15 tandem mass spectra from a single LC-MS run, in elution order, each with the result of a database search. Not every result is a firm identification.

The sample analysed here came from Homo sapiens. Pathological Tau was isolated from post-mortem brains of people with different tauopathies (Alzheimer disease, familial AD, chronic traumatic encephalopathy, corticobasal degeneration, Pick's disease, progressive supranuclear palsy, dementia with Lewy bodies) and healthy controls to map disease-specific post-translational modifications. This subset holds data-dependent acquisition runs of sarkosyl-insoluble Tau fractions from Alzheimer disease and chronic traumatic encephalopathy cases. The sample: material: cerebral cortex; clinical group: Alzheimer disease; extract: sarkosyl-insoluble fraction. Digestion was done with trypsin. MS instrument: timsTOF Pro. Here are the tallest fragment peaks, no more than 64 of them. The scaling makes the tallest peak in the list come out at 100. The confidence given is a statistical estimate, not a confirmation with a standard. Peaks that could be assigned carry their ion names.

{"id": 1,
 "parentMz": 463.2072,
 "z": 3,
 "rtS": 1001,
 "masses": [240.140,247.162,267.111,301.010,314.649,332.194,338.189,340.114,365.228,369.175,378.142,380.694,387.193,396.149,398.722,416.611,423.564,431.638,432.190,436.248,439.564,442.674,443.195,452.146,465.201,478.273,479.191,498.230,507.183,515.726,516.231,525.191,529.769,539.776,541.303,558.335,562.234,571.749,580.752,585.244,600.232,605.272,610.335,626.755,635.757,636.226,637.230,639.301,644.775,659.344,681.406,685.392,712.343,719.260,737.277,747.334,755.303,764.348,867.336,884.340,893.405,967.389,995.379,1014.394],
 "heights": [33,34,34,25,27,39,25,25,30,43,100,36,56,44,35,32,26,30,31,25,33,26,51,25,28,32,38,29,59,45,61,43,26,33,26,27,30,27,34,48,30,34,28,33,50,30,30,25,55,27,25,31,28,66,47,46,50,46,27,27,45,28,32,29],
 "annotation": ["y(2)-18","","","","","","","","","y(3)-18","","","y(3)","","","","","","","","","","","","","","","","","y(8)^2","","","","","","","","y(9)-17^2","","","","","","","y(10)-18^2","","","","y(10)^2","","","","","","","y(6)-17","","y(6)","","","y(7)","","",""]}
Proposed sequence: VEEHEETFEE(-18.01)K (30%); or VEEHEETFE(-18.01)EK (10%); or none of these (60%)
Too few site-determining ions to place the modification firmly.

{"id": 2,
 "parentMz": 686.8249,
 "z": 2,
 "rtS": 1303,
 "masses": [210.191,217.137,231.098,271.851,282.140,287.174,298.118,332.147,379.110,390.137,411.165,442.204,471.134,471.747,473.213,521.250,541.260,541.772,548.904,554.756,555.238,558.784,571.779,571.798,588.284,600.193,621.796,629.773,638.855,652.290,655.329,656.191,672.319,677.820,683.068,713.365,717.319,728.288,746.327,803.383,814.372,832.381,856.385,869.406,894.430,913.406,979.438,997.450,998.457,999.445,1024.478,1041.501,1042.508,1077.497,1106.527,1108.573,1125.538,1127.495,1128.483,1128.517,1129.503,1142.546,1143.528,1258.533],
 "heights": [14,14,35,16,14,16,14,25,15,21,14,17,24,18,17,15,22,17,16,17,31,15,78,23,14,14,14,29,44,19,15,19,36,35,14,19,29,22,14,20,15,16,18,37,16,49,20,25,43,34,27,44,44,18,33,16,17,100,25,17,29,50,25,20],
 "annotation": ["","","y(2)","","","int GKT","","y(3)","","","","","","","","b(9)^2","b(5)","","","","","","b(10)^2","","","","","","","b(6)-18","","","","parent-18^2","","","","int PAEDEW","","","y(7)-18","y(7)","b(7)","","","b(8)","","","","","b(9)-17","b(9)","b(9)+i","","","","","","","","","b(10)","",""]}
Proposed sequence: KPAEDEWGKTPD (50%); or none of these (50%)

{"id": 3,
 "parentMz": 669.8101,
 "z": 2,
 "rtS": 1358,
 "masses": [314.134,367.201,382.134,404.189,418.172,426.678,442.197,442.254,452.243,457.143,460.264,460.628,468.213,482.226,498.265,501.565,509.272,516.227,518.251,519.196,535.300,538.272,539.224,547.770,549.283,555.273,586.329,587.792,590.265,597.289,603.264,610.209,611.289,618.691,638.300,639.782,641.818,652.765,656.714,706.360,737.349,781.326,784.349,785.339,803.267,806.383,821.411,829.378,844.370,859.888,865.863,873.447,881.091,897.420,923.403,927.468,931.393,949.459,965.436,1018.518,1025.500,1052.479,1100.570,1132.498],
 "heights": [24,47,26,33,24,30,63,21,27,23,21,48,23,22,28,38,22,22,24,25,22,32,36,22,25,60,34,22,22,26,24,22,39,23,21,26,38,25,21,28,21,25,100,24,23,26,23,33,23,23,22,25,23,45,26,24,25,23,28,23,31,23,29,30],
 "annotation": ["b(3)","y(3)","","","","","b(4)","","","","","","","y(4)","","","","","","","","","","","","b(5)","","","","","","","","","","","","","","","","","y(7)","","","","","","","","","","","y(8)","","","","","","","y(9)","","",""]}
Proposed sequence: SPEQISSQDYGK (50%); or none of these (50%)

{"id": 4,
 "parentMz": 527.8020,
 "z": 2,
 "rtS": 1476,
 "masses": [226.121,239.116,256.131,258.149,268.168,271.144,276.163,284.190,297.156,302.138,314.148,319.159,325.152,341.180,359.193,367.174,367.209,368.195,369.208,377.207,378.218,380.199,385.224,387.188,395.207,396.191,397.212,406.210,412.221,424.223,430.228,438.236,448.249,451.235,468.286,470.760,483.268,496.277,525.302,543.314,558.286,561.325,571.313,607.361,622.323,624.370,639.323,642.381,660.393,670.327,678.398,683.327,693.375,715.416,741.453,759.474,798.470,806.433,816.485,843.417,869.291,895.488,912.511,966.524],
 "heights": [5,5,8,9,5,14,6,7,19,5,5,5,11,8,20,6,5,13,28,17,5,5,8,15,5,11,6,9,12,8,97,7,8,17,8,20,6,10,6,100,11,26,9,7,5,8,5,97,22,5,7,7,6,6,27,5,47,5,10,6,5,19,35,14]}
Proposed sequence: unidentified

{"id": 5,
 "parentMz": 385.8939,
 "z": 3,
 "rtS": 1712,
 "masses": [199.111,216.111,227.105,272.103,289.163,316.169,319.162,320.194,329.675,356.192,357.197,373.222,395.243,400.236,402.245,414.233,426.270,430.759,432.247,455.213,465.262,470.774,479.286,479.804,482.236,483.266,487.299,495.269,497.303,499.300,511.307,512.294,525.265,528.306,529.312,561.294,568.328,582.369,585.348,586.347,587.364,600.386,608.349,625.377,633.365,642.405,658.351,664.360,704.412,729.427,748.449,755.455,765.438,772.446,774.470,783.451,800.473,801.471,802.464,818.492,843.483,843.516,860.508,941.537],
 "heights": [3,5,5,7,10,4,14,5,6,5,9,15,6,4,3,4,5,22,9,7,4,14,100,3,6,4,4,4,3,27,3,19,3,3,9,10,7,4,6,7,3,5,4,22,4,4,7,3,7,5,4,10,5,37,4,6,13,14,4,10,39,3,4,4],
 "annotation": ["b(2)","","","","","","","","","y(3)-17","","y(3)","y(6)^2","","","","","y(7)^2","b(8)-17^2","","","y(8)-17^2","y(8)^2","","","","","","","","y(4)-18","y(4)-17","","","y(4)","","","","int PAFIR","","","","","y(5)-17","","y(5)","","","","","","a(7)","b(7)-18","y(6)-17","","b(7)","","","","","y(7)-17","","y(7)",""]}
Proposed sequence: TPPAFIRPTR (99%)
Modifications: none; Molecular formula: C53H86N16O13; Calculated monoisotopic mass: 1154.6560 Da

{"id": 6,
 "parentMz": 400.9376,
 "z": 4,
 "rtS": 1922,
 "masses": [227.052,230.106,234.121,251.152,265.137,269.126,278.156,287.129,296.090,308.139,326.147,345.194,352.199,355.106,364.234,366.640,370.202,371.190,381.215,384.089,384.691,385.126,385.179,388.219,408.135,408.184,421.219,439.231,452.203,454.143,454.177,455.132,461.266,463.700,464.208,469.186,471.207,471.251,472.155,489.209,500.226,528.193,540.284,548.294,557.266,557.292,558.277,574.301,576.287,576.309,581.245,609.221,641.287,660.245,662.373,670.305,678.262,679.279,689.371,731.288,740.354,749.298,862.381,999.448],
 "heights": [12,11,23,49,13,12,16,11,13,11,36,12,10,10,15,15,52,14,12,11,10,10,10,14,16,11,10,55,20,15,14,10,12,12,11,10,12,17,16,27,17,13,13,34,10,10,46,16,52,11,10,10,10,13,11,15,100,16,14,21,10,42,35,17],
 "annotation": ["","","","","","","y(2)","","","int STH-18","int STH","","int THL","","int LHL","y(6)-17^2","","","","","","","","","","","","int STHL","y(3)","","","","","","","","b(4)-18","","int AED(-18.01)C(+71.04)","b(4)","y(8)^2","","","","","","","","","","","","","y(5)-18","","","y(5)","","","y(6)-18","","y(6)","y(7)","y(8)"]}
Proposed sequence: YSTHLHLAED(-18.01)C(+71.04)MK (50%); or YSTHLHLAE(-18.01)DC(+71.04)MK (35%)
Too few site-determining ions to place the modification firmly.

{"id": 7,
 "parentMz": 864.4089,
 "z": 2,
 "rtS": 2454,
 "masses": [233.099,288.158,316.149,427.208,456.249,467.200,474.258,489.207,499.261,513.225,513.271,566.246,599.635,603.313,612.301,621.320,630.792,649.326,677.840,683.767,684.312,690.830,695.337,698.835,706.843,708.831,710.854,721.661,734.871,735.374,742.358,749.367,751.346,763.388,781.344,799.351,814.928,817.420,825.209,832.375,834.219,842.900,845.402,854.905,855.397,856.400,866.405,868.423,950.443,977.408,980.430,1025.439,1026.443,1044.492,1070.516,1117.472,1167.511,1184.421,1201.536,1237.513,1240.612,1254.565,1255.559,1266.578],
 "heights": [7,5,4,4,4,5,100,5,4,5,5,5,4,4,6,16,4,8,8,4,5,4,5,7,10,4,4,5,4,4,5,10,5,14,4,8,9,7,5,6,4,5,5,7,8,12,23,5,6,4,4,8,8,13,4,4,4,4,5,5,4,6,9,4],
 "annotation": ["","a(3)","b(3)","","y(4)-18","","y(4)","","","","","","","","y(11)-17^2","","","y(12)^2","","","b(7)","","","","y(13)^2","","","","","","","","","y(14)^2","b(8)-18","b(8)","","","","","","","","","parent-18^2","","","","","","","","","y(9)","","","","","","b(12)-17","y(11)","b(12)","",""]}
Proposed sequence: SDLN(+0.98)GPVDNNNIPETK (70%); or none of these (30%)

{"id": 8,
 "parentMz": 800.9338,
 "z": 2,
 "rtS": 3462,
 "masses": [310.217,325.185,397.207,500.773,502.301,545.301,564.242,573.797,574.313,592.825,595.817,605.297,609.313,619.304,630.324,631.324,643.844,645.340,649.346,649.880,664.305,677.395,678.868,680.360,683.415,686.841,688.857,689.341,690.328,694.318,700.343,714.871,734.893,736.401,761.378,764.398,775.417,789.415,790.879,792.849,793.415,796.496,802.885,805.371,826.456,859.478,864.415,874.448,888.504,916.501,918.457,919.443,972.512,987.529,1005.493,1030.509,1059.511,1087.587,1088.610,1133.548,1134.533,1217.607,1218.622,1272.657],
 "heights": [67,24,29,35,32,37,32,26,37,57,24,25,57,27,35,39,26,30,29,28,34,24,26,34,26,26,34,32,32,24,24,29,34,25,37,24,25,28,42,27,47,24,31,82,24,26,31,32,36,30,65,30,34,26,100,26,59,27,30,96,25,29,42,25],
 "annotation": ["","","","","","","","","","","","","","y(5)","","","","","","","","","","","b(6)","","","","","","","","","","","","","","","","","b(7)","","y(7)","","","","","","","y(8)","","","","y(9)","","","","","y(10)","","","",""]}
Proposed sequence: LLLQQSIGETN(+0.98)VER (80%); or none of these (20%)

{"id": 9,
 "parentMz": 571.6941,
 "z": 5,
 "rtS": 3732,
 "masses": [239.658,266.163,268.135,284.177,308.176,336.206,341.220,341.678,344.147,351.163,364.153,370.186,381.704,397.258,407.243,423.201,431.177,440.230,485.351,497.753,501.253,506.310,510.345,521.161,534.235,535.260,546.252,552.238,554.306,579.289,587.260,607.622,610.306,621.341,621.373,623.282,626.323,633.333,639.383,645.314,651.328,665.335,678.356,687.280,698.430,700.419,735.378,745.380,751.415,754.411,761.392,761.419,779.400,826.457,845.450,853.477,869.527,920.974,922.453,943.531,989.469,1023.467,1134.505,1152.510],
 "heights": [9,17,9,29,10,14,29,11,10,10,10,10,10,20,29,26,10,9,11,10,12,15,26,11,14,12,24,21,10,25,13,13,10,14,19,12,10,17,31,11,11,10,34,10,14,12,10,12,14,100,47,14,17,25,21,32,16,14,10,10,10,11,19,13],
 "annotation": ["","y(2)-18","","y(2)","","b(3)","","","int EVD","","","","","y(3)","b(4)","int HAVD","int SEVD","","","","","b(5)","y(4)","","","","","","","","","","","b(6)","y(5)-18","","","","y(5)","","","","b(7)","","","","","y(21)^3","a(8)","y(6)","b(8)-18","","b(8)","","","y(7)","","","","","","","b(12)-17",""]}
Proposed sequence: VVHAVDGTAEN(+0.98)GIHPLSSSEVDELIHK (55%); or VVHAVDGTAENGIHPLSSSEVDELIHK at M+1 (20%); or none of these (25%)
Either deamidation, or the instrument picked a heavier isotope.

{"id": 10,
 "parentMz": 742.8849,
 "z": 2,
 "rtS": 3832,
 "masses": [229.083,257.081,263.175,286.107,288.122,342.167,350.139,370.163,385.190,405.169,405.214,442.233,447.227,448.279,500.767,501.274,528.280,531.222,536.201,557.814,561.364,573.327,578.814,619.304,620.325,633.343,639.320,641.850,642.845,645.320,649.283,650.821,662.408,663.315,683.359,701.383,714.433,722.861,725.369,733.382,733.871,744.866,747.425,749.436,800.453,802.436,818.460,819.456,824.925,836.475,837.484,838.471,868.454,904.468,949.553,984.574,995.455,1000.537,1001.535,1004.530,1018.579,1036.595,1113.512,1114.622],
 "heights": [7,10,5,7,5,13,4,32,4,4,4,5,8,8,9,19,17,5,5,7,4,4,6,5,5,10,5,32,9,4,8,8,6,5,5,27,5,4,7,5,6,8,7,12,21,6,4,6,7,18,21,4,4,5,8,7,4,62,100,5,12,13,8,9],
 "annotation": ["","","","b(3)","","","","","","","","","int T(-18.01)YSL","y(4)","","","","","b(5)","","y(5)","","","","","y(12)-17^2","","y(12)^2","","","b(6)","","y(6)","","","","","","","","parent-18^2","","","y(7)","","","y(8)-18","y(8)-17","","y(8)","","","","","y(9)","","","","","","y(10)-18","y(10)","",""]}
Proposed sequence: DST(-18.01)YSLSSTLTLSK (65%); or DS(-18.01)TYSLSSTLTLSK (10%); or D(-18.01)STYSLSSTLTLSK (10%); or none of these (15%)
Too few site-determining ions to place the modification firmly.

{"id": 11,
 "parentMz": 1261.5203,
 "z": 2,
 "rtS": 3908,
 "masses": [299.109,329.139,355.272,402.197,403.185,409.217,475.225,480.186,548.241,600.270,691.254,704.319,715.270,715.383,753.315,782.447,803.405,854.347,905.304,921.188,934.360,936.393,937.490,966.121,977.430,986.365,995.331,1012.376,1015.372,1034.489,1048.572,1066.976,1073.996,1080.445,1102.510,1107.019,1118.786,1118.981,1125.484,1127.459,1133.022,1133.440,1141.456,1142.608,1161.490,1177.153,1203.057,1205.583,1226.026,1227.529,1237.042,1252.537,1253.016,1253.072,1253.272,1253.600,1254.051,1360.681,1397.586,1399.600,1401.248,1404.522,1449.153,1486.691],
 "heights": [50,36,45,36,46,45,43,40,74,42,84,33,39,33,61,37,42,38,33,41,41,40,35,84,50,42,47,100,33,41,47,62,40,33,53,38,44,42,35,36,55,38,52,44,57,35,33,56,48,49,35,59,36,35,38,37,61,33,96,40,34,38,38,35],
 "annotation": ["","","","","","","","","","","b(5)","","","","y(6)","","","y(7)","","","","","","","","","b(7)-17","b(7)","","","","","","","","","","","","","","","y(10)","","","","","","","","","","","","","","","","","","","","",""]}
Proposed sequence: C(+71.04)NLC(+71.04)DC(+71.04)FLPGTDATTC(+71.04)DSETK at M+1 (60%); or none of these (40%)

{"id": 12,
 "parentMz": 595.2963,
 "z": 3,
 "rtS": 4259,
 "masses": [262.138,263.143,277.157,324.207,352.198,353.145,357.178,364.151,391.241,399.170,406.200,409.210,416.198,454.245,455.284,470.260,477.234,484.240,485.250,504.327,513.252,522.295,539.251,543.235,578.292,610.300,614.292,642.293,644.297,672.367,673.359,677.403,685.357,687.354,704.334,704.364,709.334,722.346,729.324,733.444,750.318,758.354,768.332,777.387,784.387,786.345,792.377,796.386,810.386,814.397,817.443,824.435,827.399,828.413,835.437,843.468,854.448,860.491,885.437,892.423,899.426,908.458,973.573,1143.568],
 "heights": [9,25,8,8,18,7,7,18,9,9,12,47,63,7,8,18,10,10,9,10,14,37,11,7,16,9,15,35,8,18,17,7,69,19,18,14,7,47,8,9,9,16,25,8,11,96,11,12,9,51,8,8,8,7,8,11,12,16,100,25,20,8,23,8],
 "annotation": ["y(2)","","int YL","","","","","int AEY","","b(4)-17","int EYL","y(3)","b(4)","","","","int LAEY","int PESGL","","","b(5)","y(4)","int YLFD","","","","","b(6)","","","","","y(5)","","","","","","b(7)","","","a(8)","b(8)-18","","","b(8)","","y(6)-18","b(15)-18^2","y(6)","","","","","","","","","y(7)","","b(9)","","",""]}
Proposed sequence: (+27.99)-KMGAPESGLAEYLFDK (80%); or none of these (20%)

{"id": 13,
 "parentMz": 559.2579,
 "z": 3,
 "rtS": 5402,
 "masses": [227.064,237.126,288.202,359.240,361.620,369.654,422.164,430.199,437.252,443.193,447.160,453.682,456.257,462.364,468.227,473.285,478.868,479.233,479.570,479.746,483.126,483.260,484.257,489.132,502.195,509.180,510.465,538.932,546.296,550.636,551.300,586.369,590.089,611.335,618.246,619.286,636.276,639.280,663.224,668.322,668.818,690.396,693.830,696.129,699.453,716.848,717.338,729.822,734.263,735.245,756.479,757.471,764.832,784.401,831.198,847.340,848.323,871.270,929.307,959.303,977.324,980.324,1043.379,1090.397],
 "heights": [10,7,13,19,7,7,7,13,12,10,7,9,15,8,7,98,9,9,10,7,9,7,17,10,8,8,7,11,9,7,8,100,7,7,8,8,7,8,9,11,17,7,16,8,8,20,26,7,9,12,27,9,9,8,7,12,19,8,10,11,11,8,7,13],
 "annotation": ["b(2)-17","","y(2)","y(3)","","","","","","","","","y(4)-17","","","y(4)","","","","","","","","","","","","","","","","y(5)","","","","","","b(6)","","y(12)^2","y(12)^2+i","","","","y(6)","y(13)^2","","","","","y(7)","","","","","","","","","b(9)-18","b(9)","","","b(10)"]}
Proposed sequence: DQPPNSVEGLLNALR plus an iron(III) ion in place of three protons (+52.911 Da), site not determined (90%)

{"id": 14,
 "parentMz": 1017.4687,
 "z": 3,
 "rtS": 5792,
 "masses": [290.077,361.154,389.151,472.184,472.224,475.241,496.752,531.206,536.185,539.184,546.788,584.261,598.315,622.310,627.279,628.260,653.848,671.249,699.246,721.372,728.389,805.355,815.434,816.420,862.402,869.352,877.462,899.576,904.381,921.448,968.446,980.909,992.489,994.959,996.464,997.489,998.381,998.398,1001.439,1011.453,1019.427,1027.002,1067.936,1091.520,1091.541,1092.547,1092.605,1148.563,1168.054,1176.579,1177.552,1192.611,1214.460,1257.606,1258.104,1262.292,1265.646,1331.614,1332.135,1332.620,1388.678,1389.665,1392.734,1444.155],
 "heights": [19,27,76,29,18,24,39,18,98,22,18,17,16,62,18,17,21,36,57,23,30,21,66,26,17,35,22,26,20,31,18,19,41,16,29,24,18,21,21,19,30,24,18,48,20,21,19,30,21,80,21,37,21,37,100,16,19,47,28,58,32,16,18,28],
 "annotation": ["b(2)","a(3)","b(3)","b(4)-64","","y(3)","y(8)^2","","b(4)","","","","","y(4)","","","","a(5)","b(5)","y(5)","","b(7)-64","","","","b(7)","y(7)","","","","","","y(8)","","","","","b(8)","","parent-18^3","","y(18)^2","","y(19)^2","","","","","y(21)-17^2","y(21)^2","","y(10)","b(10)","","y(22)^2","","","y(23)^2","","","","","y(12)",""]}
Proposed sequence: C(+71.04)DVM(+15.99)YGIEDTQ(+0.98)DTVSLTVDGVVFHYR (90%)
Modifications: propionamide on C1, oxidation on M4 and deamidation on Q11; Molecular formula: C132H200N32O47S2; Calculated monoisotopic mass: 3049.3685 Da

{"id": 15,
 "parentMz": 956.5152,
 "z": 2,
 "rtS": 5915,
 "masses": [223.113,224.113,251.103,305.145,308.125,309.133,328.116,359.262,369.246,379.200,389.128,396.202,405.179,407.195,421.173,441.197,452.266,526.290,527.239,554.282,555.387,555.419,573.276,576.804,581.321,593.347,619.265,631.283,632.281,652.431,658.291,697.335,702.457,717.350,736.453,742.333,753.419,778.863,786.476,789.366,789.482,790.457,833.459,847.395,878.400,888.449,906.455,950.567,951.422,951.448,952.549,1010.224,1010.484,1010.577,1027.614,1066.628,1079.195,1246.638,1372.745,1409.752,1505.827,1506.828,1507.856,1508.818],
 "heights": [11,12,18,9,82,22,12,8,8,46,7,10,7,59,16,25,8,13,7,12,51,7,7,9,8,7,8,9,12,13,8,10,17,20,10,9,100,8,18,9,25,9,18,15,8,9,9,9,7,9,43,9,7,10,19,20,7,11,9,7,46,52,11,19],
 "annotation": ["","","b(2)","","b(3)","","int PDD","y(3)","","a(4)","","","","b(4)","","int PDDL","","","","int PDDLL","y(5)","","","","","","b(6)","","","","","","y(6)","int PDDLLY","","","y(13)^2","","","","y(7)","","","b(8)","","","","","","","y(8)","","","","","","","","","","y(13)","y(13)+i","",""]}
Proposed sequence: SYGVPDDLLYSFPVVIK (99%)
Modifications: none; Molecular formula: C92H138N18O26; Calculated monoisotopic mass: 1911.0030 Da